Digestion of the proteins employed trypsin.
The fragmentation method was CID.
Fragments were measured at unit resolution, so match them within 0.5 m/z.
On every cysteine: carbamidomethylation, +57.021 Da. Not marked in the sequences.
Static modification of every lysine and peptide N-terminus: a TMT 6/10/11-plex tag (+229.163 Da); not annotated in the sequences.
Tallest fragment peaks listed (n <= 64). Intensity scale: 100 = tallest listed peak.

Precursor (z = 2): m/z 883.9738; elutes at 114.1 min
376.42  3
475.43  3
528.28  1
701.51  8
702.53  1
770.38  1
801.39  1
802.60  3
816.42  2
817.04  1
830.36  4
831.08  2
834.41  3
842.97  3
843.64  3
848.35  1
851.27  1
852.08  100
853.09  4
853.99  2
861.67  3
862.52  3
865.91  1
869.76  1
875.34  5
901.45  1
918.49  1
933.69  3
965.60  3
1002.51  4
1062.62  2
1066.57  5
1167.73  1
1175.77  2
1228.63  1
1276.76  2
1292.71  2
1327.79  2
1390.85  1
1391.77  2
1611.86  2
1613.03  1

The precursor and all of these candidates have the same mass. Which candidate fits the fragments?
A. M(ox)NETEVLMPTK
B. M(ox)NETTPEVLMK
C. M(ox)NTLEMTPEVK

Candidate C.

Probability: 99%
Interpreted peaks: y1 376.42, y2 475.43, y4 701.51, y5 802.60, y6 933.69, y8 1175.77, b5 834.41, b6 965.60, b7 1066.57, b9 1292.71, b10 1391.77, y4 M+1 702.53